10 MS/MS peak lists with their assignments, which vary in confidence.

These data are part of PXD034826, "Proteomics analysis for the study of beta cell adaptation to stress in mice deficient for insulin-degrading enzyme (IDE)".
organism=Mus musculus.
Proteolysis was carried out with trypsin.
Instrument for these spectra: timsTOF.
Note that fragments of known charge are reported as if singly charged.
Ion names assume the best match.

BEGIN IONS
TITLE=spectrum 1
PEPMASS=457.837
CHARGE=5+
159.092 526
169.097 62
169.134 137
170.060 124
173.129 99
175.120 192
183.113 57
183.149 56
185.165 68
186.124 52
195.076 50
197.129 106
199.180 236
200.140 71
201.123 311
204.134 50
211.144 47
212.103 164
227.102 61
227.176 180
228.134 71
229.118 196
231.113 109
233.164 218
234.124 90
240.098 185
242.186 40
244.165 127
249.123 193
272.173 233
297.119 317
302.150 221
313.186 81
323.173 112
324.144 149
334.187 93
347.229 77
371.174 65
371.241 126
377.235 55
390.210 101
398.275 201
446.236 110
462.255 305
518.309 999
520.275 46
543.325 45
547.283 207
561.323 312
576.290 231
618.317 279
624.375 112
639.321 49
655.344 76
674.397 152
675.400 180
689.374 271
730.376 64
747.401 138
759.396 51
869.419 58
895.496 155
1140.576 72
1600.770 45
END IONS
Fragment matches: 175.120 = y_1 +R; 446.236 = y_4 +GVD; 547.283 = y_5 +T; 618.317 = y_6 +A; 869.419 = y_9 +GGH; 1140.576 = y_12 +SAL; 639.321 = y_13 2+ +H; 1600.770 = y_15 +HW; 229.118 = b_2 +VE; 201.123 = a_2; 228.134 = int. LGG; 334.187 = int. PVH; 159.092 = imm. W
Potential peptides:
* VEFLPVHWHSALGGHATGVDR [90%]
Organism: Mus musculus

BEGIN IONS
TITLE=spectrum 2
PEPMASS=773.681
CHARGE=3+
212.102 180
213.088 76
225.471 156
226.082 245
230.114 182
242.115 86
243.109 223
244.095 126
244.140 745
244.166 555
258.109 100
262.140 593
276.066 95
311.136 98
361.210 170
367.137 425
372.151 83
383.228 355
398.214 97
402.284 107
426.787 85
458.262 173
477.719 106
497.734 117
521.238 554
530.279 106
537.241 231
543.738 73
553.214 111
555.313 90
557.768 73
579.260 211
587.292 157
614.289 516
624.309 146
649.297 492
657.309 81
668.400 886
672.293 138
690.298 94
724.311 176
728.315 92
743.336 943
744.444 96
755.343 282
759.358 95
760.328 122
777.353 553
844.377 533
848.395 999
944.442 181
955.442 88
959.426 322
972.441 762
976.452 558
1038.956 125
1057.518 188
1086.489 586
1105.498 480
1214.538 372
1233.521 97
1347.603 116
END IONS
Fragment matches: 262.140 = y_2 +DK; 361.210 = y_3 +V; 521.238 = y_4 +C[Carbamidomethyl]; 649.297 = y_5 +Q; 777.353 = y_6 +Q; 848.395 = y_7 +A; 976.452 = y_8 +Q; 1105.498 = y_9 +E; 1347.603 = y_11 +NQ; 244.140 = b_2 +RS; 398.214 = b_4 +PG; 614.289 = b_6 +SE; 743.336 = b_7 +E; 844.377 = b_8 +T; 972.441 = b_9 +Q; 1086.489 = b_10 +N; 543.738 = b_10 2+; 1214.538 = b_11 +Q; 672.293 = b_12 2+ +E; 759.358 = y_6-H2O; 760.328 = y_6-NH3; 959.426 = y_8-NH3; 477.719 = b_9-H2O 2+; 944.442 = a_9; 212.102 = int. TQ-H2O; 230.114 = int. TQ; 242.115 = int. SPG; 243.109 = int. QN; 258.109 = int. QE; 372.151 = int. NQE
Potential peptides:
* RSPGSEETQNQEQAQQC[Carbamidomethyl]VDK [99%]
Organism: Mus musculus

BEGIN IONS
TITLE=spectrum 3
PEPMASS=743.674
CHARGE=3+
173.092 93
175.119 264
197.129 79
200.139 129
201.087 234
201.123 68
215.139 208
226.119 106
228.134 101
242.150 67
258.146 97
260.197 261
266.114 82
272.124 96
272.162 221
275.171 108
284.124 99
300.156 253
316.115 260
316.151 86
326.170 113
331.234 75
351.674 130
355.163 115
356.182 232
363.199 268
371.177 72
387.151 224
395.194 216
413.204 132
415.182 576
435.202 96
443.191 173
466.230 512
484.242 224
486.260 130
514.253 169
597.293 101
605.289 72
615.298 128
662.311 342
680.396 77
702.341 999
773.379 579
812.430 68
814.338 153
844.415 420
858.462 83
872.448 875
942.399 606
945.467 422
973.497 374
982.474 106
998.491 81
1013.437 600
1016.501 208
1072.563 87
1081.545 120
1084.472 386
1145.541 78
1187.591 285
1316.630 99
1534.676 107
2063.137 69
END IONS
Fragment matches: 175.119 = y_1 +R; 605.289 = y_5; 702.341 = y_6 +P; 351.674 = y_6 2+; 773.379 = y_7 +A; 844.415 = y_8 +A; 945.467 = y_9 +T; 1016.501 = y_10 +A; 1145.541 = y_11 +E; 371.177 = b_3 +C[Carbamidomethyl]PL; 814.338 = b_7; 942.399 = b_9 +AG; 1013.437 = b_10 +A; 1084.472 = b_11 +A; 998.491 = y_10-H2O; 272.124 = int. AAE; 316.115 = int. EEG; 316.151 = int. SVE; 413.204 = int. PSVE
Potential peptides:
* C[Carbamidomethyl]PLEEGQAGAAEATAAPSVEDR [99%]
Organism: Mus musculus

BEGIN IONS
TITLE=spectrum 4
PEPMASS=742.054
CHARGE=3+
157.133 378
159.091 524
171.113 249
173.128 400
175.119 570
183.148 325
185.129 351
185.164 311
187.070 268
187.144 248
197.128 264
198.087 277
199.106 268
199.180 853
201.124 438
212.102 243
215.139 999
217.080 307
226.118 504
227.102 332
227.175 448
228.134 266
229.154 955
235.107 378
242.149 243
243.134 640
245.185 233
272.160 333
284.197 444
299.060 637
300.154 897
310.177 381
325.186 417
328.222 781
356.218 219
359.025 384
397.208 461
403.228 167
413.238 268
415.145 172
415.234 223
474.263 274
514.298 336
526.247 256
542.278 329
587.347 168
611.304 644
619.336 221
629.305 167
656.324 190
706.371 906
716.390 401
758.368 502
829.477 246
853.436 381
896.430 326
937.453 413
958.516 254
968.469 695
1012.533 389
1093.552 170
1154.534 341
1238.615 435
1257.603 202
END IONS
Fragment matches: 175.119 = y_1 +R; 403.228 = y_3 +LD; 474.263 = y_4 +A; 587.347 = y_5 +L; 716.390 = y_6 +E; 829.477 = y_7 +I; 415.234 = y_7 2+; 958.516 = y_8 +E; 185.129 = b_2 +LA; 300.154 = b_3 +D; 542.278 = b_5 +EL; 656.324 = b_6 +N; 157.133 = a_2; 272.160 = a_3
Potential peptides:
* LADELNPLNASQEIELALDR [98%]
Organism: Mus musculus

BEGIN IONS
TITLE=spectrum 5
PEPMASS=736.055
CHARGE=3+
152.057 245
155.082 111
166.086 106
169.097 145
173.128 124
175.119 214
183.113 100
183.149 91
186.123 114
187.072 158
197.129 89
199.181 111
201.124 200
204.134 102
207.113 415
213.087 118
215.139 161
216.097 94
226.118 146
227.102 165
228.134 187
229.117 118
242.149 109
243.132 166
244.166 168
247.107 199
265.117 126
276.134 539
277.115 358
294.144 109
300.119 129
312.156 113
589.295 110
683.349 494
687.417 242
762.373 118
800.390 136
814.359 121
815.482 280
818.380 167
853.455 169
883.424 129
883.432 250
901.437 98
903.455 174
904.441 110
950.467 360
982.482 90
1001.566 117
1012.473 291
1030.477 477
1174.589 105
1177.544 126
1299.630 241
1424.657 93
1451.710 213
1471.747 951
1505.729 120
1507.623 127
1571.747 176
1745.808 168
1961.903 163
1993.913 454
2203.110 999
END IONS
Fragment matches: 175.119 = y_1 +R; 687.417 = y_6; 815.482 = y_7 +Q; 1001.566 = y_9 +SV; 228.134 = b_3 +GAV; 950.467 = b_10
Potential peptides:
* GAVASGHLQEPGTSVQTALLNR [90%]
Organism: Mus musculus

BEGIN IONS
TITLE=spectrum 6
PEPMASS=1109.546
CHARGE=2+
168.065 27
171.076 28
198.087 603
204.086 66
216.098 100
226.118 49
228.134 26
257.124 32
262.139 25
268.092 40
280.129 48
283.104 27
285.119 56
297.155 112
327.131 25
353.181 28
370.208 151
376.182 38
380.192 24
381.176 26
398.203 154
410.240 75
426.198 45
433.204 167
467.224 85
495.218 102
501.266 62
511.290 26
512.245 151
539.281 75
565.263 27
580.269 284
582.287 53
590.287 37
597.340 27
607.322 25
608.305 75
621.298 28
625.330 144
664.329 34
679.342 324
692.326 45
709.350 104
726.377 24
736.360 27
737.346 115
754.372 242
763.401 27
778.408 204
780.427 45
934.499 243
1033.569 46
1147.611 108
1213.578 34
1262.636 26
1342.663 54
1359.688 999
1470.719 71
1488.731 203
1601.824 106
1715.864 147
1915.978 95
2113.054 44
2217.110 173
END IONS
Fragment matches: 1213.578 = y_10; 228.134 = b_2 +VQ; 590.287 = b_5 +QSF; 1342.663 = b_12; 1470.719 = b_13 +Q; 426.198 = b_4-NH3
Potential peptides:
* VQQSFEKASIHSQM[Oxidation]PTIDR [90%]
Organism: Mus musculus

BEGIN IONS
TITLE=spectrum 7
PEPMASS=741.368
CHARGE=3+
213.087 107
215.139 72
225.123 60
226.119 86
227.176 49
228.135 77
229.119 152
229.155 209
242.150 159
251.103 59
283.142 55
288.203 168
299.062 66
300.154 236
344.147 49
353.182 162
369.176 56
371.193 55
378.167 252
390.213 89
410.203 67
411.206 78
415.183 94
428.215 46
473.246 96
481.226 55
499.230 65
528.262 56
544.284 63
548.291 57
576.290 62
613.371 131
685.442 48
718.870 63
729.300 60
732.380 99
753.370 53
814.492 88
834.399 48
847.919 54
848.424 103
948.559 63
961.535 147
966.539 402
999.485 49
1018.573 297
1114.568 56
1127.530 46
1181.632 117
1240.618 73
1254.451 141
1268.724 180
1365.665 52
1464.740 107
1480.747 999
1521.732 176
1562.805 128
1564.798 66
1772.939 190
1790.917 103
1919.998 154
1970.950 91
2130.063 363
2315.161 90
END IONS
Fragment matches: 288.203 = y_2 +LR; 613.371 = y_5 +PID; 966.539 = y_9; 548.291 = y_10 2+ +E; 847.919 = y_17 2+; 229.119 = b_2 +DL; 300.154 = b_3 +A; 415.183 = b_4 +D; 528.262 = b_5 +L; 753.370 = b_8 +PAG; 1127.530 = b_12; 1790.917 = y_18-NH3; 848.424 = y_17 2+ isotope
Potential peptides:
* DLADLPAGGSETEPQGAPIDLR [90%]
Organism: Mus musculus

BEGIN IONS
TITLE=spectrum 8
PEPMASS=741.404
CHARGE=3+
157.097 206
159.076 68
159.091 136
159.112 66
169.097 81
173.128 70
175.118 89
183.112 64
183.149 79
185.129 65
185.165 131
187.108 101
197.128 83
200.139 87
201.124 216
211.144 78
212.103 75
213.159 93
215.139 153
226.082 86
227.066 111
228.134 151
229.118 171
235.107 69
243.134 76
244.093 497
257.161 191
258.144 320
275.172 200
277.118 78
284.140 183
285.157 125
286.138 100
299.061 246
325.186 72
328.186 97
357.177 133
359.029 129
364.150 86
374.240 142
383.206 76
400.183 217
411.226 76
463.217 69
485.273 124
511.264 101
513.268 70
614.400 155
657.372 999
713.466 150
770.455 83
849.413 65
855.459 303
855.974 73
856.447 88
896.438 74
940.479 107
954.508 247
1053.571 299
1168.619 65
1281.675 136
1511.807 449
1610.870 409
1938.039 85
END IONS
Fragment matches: 175.118 = y_1 +R; 855.459 = y_9; 513.268 = y_11 2+ +LG; 284.140 = y_6-NH3 2+
Potential peptides:
* QLASLVDSVRQLGLGTGHAGSR [60%]

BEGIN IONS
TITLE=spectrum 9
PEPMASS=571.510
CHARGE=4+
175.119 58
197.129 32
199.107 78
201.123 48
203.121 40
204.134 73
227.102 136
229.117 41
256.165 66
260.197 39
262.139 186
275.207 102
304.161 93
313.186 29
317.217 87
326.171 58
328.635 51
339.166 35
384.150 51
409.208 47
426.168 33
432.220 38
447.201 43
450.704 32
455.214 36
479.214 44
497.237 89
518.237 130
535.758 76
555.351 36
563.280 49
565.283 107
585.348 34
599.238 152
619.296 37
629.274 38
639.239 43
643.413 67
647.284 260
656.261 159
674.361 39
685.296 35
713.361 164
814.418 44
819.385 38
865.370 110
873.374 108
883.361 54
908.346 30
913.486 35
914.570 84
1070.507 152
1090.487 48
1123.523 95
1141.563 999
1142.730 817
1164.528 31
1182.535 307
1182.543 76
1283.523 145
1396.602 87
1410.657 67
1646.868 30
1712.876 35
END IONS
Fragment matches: 275.207 = y_2 +KK; 1182.535 = y_11; 1410.657 = y_13 +VE; 447.201 = b_4; 518.237 = b_5 +A; 647.284 = b_6 +E; 873.374 = b_8 +PE; 1164.528 = y_11-H2O; 199.107 = b_2-NH3; 629.274 = b_6-H2O
Potential peptides:
* KSC[Carbamidomethyl]AAEPEVEPEAHEGDGDKK [90%]
Organism: Mus musculus

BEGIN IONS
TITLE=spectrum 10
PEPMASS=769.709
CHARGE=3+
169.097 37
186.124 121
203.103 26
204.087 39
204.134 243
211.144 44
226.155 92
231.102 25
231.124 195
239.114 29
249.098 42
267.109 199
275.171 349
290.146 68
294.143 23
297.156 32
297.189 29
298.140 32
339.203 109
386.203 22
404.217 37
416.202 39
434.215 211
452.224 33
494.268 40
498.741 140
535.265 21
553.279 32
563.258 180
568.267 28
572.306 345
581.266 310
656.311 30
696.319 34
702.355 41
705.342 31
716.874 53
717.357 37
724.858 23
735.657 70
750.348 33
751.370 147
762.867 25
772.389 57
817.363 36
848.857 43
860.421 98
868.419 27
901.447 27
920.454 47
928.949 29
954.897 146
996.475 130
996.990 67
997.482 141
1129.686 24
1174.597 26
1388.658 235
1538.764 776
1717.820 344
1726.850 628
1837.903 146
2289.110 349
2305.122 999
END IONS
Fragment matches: 204.134 = y_2 +GK; 275.171 = y_3 +A; 404.217 = y_4 +E; 572.306 = y_6 +PA; 772.389 = y_8 +AE; 996.475 = y_10 +HS; 498.741 = y_10 2+; 1388.658 = y_14; 1726.850 = y_17 +PLQ; 996.990 = y_19 2+ +HE; 452.224 = b_4; 581.266 = b_5 +E; 1174.597 = b_11; 724.858 = b_13 2+ +HH; 868.419 = b_16 2+ +SAE; 186.124 = y_2-H2O; 386.203 = y_4-H2O; 750.348 = y_15-NH3 2+; 1837.903 = y_18-H2O; 297.156 = b_3-H2O; 298.140 = b_3-NH3; 434.215 = b_4-H2O; 563.258 = b_5-H2O; 901.447 = b_8-H2O; 1717.820 = b_16-H2O; 169.097 = int. PA; 211.144 = int. PL; 239.114 = int. HE-CO; 249.098 = int. HE-H2O; 267.109 = int. HE; 339.203 = int. PLQ; 997.482 = y_10 isotope
Potential peptides:
* EGKHEPLQPSAHHSAEPAEAGK [99%]
Organism: Mus musculus